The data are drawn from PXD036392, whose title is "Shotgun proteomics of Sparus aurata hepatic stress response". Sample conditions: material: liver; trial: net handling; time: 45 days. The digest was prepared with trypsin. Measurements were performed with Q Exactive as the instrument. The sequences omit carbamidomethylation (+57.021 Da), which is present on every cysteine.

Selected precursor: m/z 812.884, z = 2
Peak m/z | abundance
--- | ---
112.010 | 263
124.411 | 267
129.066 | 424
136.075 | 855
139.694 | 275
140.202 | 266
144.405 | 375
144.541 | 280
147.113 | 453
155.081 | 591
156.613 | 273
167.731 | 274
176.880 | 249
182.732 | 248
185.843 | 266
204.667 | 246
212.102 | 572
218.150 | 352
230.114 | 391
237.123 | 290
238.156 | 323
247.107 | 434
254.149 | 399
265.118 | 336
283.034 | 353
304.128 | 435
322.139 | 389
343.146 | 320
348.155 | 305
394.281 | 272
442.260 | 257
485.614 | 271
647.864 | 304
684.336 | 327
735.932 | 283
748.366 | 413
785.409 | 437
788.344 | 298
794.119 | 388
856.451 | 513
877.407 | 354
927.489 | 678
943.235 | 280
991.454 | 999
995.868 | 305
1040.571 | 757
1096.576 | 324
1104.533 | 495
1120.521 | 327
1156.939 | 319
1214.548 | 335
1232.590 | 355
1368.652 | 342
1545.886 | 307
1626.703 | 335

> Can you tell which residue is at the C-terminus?
Lysine, written K.

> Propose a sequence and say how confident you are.
YTGAQINEAACDLAK, 99%

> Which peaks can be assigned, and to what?
y9	991.454
Y immonium	136.075
internal TGA-H2O	212.102
y10	1104.533
y1	147.113
b3-H2O	304.128
b2-H2O	247.107
b7	748.366
internal TGA	230.114
b3	322.139
y11	1232.590
b8	877.407
y2	218.150
b2	265.118
a2	237.123
Probably co-isolated: GADSPGVLAAVDSTVHK, charge 2, m/z 812.42; its peaks: b2 129.066, y7 785.409, y8 856.451, y9 927.489, y10 1040.571